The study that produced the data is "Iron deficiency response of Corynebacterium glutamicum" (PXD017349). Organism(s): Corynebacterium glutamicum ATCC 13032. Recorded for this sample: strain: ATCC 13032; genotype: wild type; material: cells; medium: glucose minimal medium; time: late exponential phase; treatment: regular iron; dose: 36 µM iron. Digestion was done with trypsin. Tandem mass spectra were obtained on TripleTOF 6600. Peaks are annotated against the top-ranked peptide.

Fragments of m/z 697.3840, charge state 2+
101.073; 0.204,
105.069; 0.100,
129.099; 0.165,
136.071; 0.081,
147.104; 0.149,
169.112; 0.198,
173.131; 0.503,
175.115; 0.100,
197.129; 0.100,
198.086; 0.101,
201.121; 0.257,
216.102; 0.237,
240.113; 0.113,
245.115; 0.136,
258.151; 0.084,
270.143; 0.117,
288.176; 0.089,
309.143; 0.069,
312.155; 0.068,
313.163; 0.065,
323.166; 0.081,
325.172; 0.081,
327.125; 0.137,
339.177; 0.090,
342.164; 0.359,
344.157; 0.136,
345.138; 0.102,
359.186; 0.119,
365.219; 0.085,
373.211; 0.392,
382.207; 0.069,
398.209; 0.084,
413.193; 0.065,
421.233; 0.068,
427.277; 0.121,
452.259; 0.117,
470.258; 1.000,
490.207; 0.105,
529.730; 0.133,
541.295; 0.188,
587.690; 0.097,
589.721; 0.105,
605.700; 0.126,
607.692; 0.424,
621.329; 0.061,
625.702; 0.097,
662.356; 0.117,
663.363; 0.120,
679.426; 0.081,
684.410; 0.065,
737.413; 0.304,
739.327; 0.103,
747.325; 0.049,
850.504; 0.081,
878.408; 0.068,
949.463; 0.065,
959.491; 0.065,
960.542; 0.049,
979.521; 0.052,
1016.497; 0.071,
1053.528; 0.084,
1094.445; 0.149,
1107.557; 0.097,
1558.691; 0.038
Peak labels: y_4 470.258; a_2 173.131; y_3 373.211; y_7 737.413; b_2 201.121; y_5 541.295; internal SQQ 344.157; b_3-H2O 270.143; y_4-H2O 452.259; internal PVAP 365.219; b_4-H2O 398.209; y_8 850.504; y_9-H2O 960.542
What it could be:
1) SLSQQLPVAPPEK [99%]
Molecular formula: C62H104N16O20 | Precursor mass error: -5.6 ppm | Matched intensity: 37% | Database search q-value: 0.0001 | Protein's organism: Corynebacterium glutamicum | Residues the ladder does not order: S1-L2, S3-Q5, P7-V8, P11-K13